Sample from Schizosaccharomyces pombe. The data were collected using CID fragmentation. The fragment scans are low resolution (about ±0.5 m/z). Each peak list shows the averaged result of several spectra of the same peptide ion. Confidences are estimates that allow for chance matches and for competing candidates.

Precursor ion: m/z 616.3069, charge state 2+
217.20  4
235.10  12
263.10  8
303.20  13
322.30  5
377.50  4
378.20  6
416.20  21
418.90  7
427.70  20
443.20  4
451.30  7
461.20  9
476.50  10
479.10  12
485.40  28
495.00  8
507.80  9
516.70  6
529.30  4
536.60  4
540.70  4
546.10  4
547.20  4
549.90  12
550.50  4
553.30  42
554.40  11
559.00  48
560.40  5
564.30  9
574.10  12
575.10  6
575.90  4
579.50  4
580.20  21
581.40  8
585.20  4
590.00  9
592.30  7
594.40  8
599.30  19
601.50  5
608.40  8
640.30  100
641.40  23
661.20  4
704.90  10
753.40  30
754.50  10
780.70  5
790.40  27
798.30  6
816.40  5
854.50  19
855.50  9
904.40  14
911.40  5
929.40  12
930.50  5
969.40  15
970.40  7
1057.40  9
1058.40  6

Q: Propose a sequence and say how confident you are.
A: DFDTLSHLQR
Reliability: 0.99

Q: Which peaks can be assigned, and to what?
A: 235.10 a_2, 263.10 b_2, 303.20 y_2, 378.20 b_3, 416.20 y_3, 427.70 y_7(2+), 461.20 b_4-18, 479.10 b_4, 485.40 y_8(2+), 549.90 y_9-18(2+), 553.30 y_4, 554.40 y_4 iso1, 559.00 y_9(2+), 592.30 b_5, 640.30 y_5, 641.40 y_5 iso1, 661.20 b_6-18, 753.40 y_6, 754.50 y_6 iso1, 798.30 b_7-18, 816.40 b_7, 854.50 y_7, 855.50 y_7 iso1, 911.40 b_8-18, 929.40 b_8, 930.50 b_8 iso1, 969.40 y_8, 970.40 y_8 iso1, 1057.40 b_9, 1058.40 b_9 iso1

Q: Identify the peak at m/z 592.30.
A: The peak at m/z 592.30 comes from b_5, that is, the first 5 residues (DFDTL), charge 1+.

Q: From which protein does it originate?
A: 25S rRNA (cytosine-C(5))-methyltransferase nop2 (nop2, O94268), residues 439 to 448.

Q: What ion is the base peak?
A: The peak at m/z 640.30 comes from y_5, that is, the last 5 residues (SHLQR), charge 1+.